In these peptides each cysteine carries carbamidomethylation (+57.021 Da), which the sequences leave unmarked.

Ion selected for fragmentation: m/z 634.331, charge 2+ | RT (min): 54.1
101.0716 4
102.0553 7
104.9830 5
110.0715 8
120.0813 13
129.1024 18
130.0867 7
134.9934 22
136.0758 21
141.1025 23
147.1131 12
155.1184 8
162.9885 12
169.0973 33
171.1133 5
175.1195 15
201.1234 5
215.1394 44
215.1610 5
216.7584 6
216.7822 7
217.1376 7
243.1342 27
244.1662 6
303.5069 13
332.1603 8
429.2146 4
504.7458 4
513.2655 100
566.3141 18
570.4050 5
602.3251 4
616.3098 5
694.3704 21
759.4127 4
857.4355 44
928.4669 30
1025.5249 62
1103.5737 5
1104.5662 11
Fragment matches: {"101.07": "Imm-Q", "102.06": "Imm-E", "120.08": "Imm-F", "136.08": "Imm-Y", "141.10": "int(PA-28)", "169.10": "int(PA)", "175.12": "y1", "215.14": "a2", "243.13": "b2", "332.16": "int(PAY)", "513.27": "y8(2+)", "566.31": "y4", "694.37": "y5", "857.44": "y6", "928.47": "y7", "1025.52": "y8"}
Interpretation: LEPAYQFMLR (firm, 99%)
Formula: C59H90N14O15S; Intensity explained: 71%; Bonds covered: 6 of 9; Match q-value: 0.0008; Neutral mass: 1266.647 Da; Stretches of unproven order: L1-E2, F7-L9

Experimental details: organism=Cohnella sp. Experimental condition: strain: 56 VKM B-36720; genome: JAZDQE000000000; material: culture supernatant (secretome); extract: in-gel tryptic digest. Digestion enzyme: trypsin. Fragmentation by HCD; spectra measured on Q Exactive HF.